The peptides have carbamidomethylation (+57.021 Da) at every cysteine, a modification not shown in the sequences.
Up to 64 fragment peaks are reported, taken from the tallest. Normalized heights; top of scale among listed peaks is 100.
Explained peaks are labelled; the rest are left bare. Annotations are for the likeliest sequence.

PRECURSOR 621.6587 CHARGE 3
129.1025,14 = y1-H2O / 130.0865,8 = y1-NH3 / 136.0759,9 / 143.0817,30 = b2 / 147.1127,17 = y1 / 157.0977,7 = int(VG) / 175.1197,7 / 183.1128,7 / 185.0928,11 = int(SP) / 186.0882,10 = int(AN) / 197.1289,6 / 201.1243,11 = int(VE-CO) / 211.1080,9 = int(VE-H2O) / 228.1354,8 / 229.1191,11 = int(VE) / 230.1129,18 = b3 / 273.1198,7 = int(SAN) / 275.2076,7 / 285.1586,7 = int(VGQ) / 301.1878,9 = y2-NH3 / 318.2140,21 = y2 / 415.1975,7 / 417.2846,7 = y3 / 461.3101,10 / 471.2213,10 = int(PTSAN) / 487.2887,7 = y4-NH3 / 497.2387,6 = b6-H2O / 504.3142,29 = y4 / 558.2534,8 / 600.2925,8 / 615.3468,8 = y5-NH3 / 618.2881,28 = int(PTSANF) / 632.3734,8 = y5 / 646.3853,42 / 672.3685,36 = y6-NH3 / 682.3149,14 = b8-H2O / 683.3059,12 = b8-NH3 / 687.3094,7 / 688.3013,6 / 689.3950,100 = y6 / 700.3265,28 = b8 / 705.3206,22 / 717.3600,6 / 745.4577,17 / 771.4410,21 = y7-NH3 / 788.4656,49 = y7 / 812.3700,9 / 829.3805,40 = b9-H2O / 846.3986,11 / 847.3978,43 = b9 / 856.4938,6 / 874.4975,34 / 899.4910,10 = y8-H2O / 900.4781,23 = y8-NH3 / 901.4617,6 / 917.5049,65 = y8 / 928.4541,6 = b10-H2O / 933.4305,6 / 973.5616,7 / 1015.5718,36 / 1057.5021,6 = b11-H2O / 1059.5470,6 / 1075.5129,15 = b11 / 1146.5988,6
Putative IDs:
1. AASPTSANFVEVGQSVK(+43.01)K (confidence 90%)
PTMs: carbamylation on K17
Theoretical neutral mass: 1861.9534 Da
Precursor mass error: +0.5 ppm
Backbone bonds with an ion: 12 of 17
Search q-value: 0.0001
Taxon: Pseudomonas aeruginosa
Neutral mass: 1861.954 Da

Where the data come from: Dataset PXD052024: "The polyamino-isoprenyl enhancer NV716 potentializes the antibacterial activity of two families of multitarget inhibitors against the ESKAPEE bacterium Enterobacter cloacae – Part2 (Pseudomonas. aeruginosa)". Material from Pseudomonas aeruginosa BWHPSA046 was analysed. Conditions of this sample: strain: PAO1; material: total cell lysate; extract: streptavidin enrichment of desthiobiotin-clicked proteins. Digestion enzyme: trypsin. Spectra from Q Exactive Plus. Fragment peaks have been charge-reduced to 1+ wherever their charge could be determined.